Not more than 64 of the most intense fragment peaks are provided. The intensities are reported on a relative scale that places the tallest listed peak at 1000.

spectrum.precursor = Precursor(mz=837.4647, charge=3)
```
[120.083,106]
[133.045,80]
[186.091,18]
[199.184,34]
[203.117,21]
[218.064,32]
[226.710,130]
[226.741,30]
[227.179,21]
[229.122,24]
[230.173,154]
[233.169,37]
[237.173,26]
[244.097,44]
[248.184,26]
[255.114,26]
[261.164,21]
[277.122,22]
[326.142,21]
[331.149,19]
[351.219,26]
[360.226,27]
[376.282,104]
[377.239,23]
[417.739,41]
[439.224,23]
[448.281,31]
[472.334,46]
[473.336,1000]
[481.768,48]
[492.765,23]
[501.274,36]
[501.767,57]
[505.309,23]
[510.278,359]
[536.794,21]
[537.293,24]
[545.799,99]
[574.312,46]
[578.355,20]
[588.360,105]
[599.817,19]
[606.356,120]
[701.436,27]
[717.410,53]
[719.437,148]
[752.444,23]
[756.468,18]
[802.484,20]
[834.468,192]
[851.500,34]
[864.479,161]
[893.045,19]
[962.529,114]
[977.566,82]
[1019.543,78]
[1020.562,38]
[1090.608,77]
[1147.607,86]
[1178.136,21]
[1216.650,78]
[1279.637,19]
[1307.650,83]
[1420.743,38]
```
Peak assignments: {"imm(F)": 120.08, "imm(C(cam))": 133.05, "internal QG": 186.09, "internal LI-CO": 199.18, "internal GC[Carbamidomethyl]": 218.06, "internal LI": 227.18, "internal LD": 229.12, "intact tag": 230.17, "internal IF-CO": 233.17, "y(2)++": 237.17, "internal DQ": 244.10, "internal IF": 261.16, "internal FE": 277.12, "internal GC[Carbamidomethyl]L": 331.15, "y(1)": 376.28, "b(1)": 377.24, "b(2)": 448.28, "y(2)": 473.34, "b(3)": 505.31, "a(4)": 578.36, "y(3)": 588.36, "b(4)": 606.36, "b(5)-H2O": 701.44, "y(4)": 717.41, "b(5)": 719.44, "b(6)": 834.47, "y(5)": 864.48, "b(7)": 962.53, "y(6)": 977.57, "b(8)": 1019.54, "b(8) M+1": 1020.56, "b(9)": 1090.61, "b(10)": 1147.61, "a(11)": 1279.64, "b(11)": 1307.65, "b(12)": 1420.74}
Potential peptides:
#1 [TMT6plex]-FAGTLDQGAGC[Carbamidomethyl]LIIFEDPK[TMT6plex], near certain
Calculated mass: 2509.3292 Da
Error: +17.1 ppm
Matched intensity: 71%
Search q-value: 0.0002
Measured neutral mass: 2509.372 Da
Order taken from the database: none

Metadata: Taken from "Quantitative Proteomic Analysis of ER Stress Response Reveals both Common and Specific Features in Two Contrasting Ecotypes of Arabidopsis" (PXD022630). The sample comes from Arabidopsis thaliana. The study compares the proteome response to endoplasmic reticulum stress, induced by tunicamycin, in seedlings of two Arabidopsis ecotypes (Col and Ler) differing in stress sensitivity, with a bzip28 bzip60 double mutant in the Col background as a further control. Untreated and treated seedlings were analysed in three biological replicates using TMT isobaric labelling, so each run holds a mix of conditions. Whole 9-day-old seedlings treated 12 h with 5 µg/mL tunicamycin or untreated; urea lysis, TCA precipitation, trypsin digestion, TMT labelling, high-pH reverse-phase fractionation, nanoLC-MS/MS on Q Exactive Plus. Experimental condition: material: whole seedlings. Cleaved with trypsin. Fragmented by HCD.